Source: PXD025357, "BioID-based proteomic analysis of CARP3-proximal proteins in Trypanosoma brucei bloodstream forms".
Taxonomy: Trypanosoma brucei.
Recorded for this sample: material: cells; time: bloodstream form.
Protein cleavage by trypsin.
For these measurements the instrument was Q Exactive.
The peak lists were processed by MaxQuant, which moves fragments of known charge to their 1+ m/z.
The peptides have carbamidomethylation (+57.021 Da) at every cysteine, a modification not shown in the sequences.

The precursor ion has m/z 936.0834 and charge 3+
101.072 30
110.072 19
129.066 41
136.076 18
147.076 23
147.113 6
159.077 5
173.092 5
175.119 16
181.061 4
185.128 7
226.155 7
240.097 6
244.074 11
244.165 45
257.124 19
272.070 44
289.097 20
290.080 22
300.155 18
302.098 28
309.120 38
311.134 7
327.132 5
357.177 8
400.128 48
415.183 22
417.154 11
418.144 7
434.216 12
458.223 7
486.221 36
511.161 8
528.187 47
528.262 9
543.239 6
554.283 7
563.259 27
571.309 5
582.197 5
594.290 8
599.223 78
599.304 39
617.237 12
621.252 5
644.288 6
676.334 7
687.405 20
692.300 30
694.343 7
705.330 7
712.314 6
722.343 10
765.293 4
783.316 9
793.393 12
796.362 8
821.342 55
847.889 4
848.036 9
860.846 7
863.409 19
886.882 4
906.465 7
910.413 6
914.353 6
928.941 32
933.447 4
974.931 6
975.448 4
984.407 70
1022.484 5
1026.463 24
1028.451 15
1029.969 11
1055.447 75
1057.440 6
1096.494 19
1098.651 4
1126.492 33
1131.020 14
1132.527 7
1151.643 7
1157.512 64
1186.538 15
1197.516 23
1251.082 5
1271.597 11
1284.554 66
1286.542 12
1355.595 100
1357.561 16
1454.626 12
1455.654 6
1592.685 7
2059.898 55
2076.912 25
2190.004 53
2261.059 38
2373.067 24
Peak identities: y1 175.119, y3 434.216, y4 563.259, y5 692.300, y6 821.342, y7 984.407, y8 1055.447, y9 1126.492, y10 1197.516, y11 1284.554, y12 1355.595, y14 2+ 796.362, y16 2+ 910.413, y17 2+ 974.931, y18 2076.912, y19 2190.004, y20 2261.059, y20 2+ 1131.020, b2 290.080, b3 418.144, b5 617.237, b21 2373.067, y18-NH3 2059.898, y18-H2O 2+ 1029.969, y21-NH3 2+ 1186.538, b2-H2O 272.070, b3-H2O 400.128, b4-H2O 528.187, b5-H2O 599.223, b6-H2O 712.314, b14-NH3 1592.685, internal AS 159.077, internal AI 185.128, internal QQ 257.124, internal CQ 289.097, internal CQQ 417.154, internal QELD 486.221, imm(Q) 101.072, imm(H) 110.072, imm(Y) 136.076
Possible identities:
1) ECQQAIQELDHVASAAAYEEEMQR [0.99]
Modified residues: only the fixed ones; Elemental formula: C115H180N34O44S2; Monoisotopic mass: 2805.2334 Da; Mass error: -1.8 ppm; Bond coverage: 19 of 23; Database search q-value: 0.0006; Source protein: Uncharacterized protein (Tb06.30P15.360, Q586H9); Measured neutral mass: 2805.228 Da; Stretches of unproven order: E1-C2, L9-D10, H11-V12, M22-Q23